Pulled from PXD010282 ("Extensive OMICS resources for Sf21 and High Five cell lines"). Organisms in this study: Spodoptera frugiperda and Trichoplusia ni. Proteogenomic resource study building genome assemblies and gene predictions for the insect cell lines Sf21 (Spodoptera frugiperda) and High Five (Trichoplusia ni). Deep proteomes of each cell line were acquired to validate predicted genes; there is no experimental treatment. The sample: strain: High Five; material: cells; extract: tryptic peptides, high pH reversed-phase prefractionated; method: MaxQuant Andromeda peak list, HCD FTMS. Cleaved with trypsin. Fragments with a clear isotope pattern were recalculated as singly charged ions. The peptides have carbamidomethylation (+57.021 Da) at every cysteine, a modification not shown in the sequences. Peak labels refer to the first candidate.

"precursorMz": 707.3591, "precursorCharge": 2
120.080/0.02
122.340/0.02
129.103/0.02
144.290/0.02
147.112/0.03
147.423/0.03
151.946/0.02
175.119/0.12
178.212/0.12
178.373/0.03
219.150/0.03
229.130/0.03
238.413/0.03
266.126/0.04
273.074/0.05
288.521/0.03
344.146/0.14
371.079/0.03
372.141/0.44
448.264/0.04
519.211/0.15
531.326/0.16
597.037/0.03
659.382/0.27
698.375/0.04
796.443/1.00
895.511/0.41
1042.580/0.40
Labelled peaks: 120.080 is imm(F), 175.119 is y1, 229.130 is y2-NH3, 266.126 is internal-HQ, 273.074 is b2, 344.146 is a3, 372.141 is b3, 448.264 is y8++, 519.211 is b4, 531.326 is y5, 659.382 is y6, 796.443 is y7, 895.511 is y8, 1042.580 is y9
Interpretation: [+27.9949]-EDVFVHQTAIAR - very likely, 90%
PTMs: formylation on the N-terminus
Formula: C62H96N18O20
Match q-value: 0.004
Precursor neutral mass: 1412.704 Da